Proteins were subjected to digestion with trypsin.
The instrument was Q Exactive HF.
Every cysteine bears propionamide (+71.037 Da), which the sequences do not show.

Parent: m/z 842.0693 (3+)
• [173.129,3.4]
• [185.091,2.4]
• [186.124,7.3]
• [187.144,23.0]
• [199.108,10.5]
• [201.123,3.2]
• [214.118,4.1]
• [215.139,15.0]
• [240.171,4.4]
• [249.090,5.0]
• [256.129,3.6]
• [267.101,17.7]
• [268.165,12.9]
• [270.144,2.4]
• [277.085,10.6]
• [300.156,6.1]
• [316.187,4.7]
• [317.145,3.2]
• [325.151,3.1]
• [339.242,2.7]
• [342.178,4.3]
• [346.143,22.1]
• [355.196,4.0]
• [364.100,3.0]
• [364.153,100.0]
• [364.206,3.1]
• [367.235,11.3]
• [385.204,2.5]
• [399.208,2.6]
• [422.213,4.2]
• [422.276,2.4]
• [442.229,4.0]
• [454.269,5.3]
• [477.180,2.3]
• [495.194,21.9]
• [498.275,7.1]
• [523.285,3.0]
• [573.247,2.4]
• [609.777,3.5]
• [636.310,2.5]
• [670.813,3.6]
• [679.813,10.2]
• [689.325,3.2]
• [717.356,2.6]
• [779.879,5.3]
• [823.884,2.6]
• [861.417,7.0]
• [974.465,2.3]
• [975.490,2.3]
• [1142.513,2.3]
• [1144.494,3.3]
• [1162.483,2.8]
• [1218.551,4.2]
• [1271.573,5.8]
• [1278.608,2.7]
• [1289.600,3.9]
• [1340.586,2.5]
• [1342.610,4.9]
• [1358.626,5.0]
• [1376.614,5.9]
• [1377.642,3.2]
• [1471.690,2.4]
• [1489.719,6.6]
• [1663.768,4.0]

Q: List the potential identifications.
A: TITSQWKEEDASLSSPAVVMPTM[Oxidation]
Assignment confidence: 0.99

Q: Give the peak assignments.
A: {"int SL-CO": 173.13, "int SP": 185.09, "a2": 187.14, "int PT": 199.11, "int SL": 201.12, "b2": 215.14, "y2-H2O": 249.09, "int SPA": 256.13, "y2": 267.10, "int PAV": 268.17, "y3-CH4SO": 300.16, "b3": 316.19, "int TSQ": 317.15, "y3-H2O": 346.14, "int SPAV": 355.20, "y3": 364.15, "int PAVV": 367.24, "b4-H2O": 385.20, "y4-H2O": 477.18, "y4": 495.19, "int PAVVM": 498.28, "b12-H2O++": 679.81, "b6": 717.36, "b14-H2O++": 779.88, "b15-NH3++": 823.88, "y8": 861.42, "b11": 1289.60, "b12-H2O": 1358.63, "b13": 1489.72, "b15": 1663.77}

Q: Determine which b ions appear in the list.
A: b2, b3, b6, b11, b13 and b15.

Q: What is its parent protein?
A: Methylmalonate-semialdehyde/malonate-semialdehyde dehydrogenase [acylating], mitochondrial (ALDH6A1, Q07536), residues 513 to 535.